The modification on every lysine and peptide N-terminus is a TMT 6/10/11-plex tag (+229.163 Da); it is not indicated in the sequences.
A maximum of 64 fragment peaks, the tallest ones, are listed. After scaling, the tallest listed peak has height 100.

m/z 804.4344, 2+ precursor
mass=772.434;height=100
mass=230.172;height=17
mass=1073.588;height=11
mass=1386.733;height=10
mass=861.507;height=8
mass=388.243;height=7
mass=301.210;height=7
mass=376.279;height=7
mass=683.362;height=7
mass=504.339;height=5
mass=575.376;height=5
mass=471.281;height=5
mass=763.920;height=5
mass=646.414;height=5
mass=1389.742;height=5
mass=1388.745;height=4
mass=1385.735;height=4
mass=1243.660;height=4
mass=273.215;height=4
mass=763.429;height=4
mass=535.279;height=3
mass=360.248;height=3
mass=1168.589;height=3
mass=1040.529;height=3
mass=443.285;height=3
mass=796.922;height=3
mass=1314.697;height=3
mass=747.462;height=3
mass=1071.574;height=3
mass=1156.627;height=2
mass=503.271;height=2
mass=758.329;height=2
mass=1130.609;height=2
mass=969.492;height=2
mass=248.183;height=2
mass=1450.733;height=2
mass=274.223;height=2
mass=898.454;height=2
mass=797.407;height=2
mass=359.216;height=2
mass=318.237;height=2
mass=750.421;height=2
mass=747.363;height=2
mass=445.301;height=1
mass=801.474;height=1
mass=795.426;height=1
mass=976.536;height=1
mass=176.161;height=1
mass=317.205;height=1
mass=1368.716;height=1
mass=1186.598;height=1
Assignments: 230.172 (whole tag), 273.215 (a1), 301.210 (b1), 360.248 (a2), 376.279 (y1), 388.243 (b2), 471.281 (b3-CH4SO), 504.339 (y2), 535.279 (b3), 575.376 (y3), 646.414 (y4), 683.362 (b5-CH4SO), 747.363 (b5), 747.462 (y5), 772.434 (precursor-CH4SO²⁺), 795.426 (precursor-H2O²⁺), 797.407 (b6-CH4SO), 861.507 (y6), 898.454 (b7-CH4SO), 969.492 (b8-CH4SO), 976.536 (y7), 1040.529 (b9-CH4SO), 1073.588 (y8), 1156.627 (y9-CH4SO), 1168.589 (b10-CH4SO), 1243.660 (y10-CH4SO)
Likeliest peptide: ASM[+15.9949]PDNTAAQK
Match probability: 0.99
Other candidates: none close
Mods: oxidation on M3; Chemical formula: C61[13C]8H116N16[15N]2O23S; Calculated mass: 1606.8391 Da; Error: +9.4 ppm; Matched intensity: 76%; Bonds covered: 10 of 10; Observed mass: 1606.854 Da; Peptide ends: one end was not made by the enzyme

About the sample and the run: Organism of origin: Homo sapiens. Sample details: strain: SK-MEL-28; material: melanoma cells. The digesting enzyme was trypsin. Setup: Orbitrap Exploris 480, HCD.